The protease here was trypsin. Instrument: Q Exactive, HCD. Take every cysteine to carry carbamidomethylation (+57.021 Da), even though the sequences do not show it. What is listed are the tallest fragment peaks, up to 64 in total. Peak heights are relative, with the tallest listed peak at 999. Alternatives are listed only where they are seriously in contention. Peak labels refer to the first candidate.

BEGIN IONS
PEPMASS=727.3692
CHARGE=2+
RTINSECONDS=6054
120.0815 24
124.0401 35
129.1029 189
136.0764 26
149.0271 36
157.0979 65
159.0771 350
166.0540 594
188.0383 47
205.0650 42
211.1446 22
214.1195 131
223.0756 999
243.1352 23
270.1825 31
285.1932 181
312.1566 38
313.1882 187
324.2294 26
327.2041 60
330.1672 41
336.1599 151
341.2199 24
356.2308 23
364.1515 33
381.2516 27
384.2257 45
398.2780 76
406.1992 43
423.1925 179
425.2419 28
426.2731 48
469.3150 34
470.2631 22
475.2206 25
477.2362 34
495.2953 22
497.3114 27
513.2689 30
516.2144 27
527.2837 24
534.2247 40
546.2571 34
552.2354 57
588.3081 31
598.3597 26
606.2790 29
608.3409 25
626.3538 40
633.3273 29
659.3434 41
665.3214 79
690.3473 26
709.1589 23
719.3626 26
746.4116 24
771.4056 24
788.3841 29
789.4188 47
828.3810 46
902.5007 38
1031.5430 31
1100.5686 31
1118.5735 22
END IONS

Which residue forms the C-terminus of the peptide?
Methionine [M].

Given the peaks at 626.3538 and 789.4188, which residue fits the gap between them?
Observed 163.0650, residue mass 163.0633, matched to tyrosine (Y).

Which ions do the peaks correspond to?
223.0756	y2
166.0540	y1
159.0771	y2-64
129.1029	a2
423.1925	y4
336.1599	y3
665.3214	y6
157.0979	b2
327.2041	b4
552.2354	y5
789.4188	b8
828.3810	y7
406.1992	int YLE
205.0650	y2-18
330.1672	int LES
626.3538	b7
534.2247	y5-18
902.5007	b9
312.1566	int LES-18
1031.5430	b10
1100.5686	b11-18
270.1825	int VAV
598.3597	a7
136.0764	immonium Y
608.3409	b7-18
771.4056	b8-18
243.1352	int LE
1118.5735	b11

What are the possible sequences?
GVAVIADYLESLGM[Oxidation] [99%]

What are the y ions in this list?
y1, y2, y3, y4, y5, y6 and y7.